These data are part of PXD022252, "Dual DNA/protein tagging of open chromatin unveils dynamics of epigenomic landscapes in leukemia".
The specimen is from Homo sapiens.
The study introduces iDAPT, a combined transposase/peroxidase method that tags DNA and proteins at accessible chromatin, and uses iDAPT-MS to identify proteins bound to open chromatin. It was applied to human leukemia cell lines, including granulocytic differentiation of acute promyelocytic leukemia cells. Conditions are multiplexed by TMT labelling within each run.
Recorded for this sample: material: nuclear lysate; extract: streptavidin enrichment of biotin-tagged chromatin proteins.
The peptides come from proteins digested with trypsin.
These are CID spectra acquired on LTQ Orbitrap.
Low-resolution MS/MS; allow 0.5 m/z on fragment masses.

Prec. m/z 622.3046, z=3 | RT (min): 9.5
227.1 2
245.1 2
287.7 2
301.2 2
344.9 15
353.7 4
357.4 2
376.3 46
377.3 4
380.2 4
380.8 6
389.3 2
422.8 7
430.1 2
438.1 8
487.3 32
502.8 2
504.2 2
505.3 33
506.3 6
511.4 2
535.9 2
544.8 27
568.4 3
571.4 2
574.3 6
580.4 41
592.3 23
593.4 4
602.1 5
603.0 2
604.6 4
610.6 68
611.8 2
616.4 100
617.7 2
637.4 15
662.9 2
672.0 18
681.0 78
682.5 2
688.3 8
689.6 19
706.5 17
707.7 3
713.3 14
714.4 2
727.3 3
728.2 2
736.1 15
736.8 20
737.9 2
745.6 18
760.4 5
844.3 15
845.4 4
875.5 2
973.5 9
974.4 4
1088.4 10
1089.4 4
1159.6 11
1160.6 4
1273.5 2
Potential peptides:
1) (+229.16)-EQPEMEDANSEK(+229.16) | 0.99
Mass error: -0.3 ppm
Cleavages seen: 9 of 11
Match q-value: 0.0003
Protein's organism: Homo sapiens
Residues whose order the peaks leave open: E1-Q2, P3-E4
Peak identities:
616.4	precursor-H2O+++
681.0	b(10)++
376.3	y(1)
580.4	b(8)++
505.3	y(2)
487.3	b(6)++ or b(2)
544.8	b(7)++
592.3	y(3)
736.8	b(11)-H2O++ or b(11)-NH3++
689.6	y(10)++
745.6	b(11)++ or y(11)-NH3++
672.0	b(10)-H2O++
706.5	y(4)
637.4	b(9)++
844.3	b(5)
713.3	b(4)
1159.6	b(8)
1088.4	b(7)
973.5	b(6)
688.3	y(4)-H2O
506.3	y(2) iso1
574.3	y(3)-H2O
760.4	y(5)-NH3
1160.6	b(8) iso1
845.4	b(5) iso1
353.7	y(4)++
974.4	b(6) iso1
593.4	y(3) iso1
377.3	y(1) iso1
1089.4	b(7) iso1
714.4	b(4) iso1
389.3	y(5)++
1273.5	b(9)